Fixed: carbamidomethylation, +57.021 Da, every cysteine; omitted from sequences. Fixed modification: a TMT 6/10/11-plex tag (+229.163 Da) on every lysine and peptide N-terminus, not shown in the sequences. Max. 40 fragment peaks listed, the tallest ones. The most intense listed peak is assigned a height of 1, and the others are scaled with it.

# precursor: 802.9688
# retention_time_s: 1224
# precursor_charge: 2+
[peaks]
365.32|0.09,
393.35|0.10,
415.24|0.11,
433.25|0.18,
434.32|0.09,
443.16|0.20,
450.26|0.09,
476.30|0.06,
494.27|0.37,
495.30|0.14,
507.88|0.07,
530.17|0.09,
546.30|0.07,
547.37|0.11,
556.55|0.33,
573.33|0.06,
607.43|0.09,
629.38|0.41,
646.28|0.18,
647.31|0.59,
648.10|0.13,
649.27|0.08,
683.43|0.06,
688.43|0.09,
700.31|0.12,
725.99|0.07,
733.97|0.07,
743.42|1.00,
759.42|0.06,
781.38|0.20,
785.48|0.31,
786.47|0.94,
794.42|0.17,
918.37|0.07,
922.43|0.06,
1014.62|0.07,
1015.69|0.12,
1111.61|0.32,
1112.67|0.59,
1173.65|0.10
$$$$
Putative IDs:
  YTPPPHHIGK, 99%
PTMs: only the fixed ones | Theoretical neutral mass: 1603.9240 Da | Precursor mass error: -0.6 ppm | Explained intensity: 31% | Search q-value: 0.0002 | From protein: NADH dehydrogenase [ubiquinone] iron-sulfur protein 5 (NDUFS5, O43920) | Position in protein: 92-101 | Observed mass: 1603.923 Da | Residues whose order the peaks leave open: G9-K10
Fragment annotation: 365.32 is a(1)+ | 393.35 is b(1)+ | 415.24 is y(2)-H2O+ | 433.25 is y(2)+ | 476.30 is b(2)-H2O+ | 494.27 is b(2)+ | 495.30 is b(2)+ M+1 | 507.88 is y(7)++ | 546.30 is y(3)+ | 556.55 is y(8)++ | 573.33 is b(3)-H2O+ | 683.43 is y(4)+ | 688.43 is b(4)+ | 785.48 is b(5)+ | 922.43 is b(6)+ | 1014.62 is y(7)+ | 1111.61 is y(8)+

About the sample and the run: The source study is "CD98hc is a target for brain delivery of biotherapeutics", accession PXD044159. Derived from Homo sapiens. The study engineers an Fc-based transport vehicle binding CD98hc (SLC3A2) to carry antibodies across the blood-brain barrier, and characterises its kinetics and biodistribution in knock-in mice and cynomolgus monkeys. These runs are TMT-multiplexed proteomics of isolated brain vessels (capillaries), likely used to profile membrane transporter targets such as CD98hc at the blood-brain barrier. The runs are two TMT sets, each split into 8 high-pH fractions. The proteins underwent trypsin digestion. Instrument and fragmentation method: Orbitrap Fusion, CID. Fragment tolerance: 0.5 m/z.